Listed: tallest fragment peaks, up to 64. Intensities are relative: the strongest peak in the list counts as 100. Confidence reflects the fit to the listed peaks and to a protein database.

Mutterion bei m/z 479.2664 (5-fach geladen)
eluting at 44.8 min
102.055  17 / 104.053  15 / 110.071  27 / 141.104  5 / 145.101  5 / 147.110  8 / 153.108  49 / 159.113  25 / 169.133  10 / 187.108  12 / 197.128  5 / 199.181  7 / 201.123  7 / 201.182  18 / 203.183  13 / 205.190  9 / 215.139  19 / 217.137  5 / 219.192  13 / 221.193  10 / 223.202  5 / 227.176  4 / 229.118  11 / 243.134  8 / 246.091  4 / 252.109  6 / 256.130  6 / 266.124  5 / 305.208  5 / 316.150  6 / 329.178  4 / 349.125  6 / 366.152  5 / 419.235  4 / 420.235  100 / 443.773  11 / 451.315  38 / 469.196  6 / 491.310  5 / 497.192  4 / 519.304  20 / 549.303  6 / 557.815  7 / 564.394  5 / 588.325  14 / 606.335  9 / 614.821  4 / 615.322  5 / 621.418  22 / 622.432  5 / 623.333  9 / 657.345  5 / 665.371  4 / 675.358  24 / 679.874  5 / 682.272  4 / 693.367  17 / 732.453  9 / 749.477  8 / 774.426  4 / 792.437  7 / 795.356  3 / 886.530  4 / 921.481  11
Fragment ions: 102.06 [Imm-E], 104.05 [Imm-M], 110.07 [Imm-H], 159.11 [int. VS-CO], 187.11 [int. VS], 201.12 [int. VE-CO], 215.14 [int. EL-CO], 229.12 [int. VE], 243.13 [int. EL], 252.11 [int. NH], 266.12 [int. HQ], 305.21 [tag ion], 316.15 [int. SVE], 366.15 [int. NNH], 420.24 [b1], 443.77 [y5²⁺], 451.32 [y1], 491.31 [a2], 497.19 [int. MNNH], 519.30 [b2], 549.30 [y7-NH3²⁺], 557.82 [y7²⁺], 564.39 [y2], 588.33 [b3-H2O], 606.34 [b3], 614.82 [y8-NH3²⁺], 615.32 [y8-NH3²⁺ isotope], 621.42 [y3], 623.33 [y8²⁺], 665.37 [a4], 675.36 [b4-H2O], 679.87 [y9²⁺], 693.37 [b4], 732.45 [y4-NH3], 749.48 [y4], 774.43 [b5-H2O], 792.44 [b5], 886.53 [y5], 921.48 [b6]
Best candidate: [iTRAQ8plex]-DVSSVELLMNNHQGIK[iTRAQ8plex] [0.99]
Modified residues: an iTRAQ 8-plex tag on the N-terminus and an iTRAQ 8-plex tag on K16
Chemical formula: C89[13C]14H174N28[15N]2O32S
Calculated mass: 2391.3042 Da
Precursor error: -3.6 ppm
Cleavages seen: 14 of 15
Source protein: Spectrin beta chain (SPTBN1, A0A8C2XT25)
Location: 1978-1993
Observed mass: 2391.296 Da
Residues the ladder does not order: none

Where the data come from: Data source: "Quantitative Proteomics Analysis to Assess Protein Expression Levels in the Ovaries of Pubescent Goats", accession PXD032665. The sample comes from Capra hircus. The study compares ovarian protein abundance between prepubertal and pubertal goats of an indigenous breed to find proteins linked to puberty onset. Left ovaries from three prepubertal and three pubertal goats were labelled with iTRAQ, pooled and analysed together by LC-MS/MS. The sample: strain: Anhui white goat; material: ovary; itraq mix: prepubertal and pubertal ovaries. Peptides were generated by digestion with trypsin. The spectra were recorded on Q Exactive HF.